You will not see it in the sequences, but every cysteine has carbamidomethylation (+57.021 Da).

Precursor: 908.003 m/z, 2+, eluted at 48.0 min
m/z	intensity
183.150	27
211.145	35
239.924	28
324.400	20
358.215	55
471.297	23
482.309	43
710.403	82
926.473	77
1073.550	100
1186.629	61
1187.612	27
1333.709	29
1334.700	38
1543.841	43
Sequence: SALPLFLFSEPMPPLR (strong, 90%)
Mods: none
Intensity explained: 83%
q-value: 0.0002
Precursor neutral mass: 1813.991 Da
Specificity: one end was not made by the enzyme
Peak identities:
- 183.15: LP-28 internal
- 211.15: LP internal
- 358.22: PLF internal
- 471.30: LPLF internal
- 482.31: y4
- 710.40: y6
- 926.47: y8
- 1073.55: y9
- 1186.63: y10
- 1333.71: b12
- 1543.84: y13

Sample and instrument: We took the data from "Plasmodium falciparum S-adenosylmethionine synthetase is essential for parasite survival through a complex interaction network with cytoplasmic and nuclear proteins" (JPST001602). Cleaved with trypsin. Fragmentation | HCD.